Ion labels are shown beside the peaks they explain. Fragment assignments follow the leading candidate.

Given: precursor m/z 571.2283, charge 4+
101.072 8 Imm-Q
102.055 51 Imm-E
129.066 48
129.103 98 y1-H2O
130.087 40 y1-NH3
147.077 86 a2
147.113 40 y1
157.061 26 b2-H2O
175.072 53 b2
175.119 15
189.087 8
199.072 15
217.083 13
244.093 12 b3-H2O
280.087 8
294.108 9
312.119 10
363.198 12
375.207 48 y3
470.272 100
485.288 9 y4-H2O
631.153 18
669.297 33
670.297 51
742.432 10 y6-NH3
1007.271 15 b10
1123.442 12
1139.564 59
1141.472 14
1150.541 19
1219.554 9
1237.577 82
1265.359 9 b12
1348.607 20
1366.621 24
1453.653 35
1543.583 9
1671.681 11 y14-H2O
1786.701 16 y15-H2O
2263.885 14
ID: SSSSEDSSSDEEEEQKKPMK and a calcium ion in place of two protons (+37.947 Da), position not fixed by the fragments (possible, 40%); alternatively something unlisted (possible, 60%)
Precursor neutral mass: 2280.884 Da

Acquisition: Species of origin: Homo sapiens. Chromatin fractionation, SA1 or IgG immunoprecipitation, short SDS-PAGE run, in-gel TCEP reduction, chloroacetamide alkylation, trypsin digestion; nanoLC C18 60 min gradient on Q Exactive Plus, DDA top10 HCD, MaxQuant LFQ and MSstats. Experimental condition: strain: HCT116 RAD21-mAID-mClover OsTIR1; material: chromatin-bound protein immunoprecipitate. Protein digestion was performed with trypsin. Note that fragments of known charge are reported as if singly charged.